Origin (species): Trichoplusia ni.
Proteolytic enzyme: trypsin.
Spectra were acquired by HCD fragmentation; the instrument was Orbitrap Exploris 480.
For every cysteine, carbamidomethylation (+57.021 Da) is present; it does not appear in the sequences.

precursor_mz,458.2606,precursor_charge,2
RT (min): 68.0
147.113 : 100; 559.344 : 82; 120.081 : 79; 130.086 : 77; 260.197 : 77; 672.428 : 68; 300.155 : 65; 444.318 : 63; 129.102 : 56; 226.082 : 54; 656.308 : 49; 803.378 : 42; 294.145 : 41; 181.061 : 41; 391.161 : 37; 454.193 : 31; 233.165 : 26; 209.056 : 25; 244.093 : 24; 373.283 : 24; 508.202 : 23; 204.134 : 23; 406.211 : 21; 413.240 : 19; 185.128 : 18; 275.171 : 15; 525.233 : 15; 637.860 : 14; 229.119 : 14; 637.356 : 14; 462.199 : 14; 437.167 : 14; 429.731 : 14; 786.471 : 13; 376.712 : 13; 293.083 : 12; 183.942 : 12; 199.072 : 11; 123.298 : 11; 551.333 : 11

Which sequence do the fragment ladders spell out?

Precursor record: m/z 458.2606 | charge 2+ | neutral mass 914.507 Da.

Series: y; read from: C-terminus; start: water plus a proton (19.018):
y1 147.113: +128.095 = K
y2 260.197: +113.084 = L/I
y3 373.283: +113.086 = L/I
y4 444.318: +71.035 = A
y5 559.344: +115.026 = D
y6 672.428: +113.084 = L/I
y7 786.471: +114.043 = N
Between the last y ion and the whole peptide (MH+): 129.04 = E

The peptide ENLDALLK is the match, with a theoretical mass of 914.507 Da. These steps cannot tell L from I.

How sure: 0.99
Assignments: y1 147.113, y5 559.344, y1-NH3 130.086, y2 260.197, y6 672.428, int(LDA) 300.155, y4 444.318, y1-H2O 129.102, b2-H2O 226.082, b4-H2O 454.193, b2 244.093, y3 373.283, int(LDAL) 413.240, int(AL) 185.128, b5-H2O 525.233, int(LD) 229.119, y7 786.471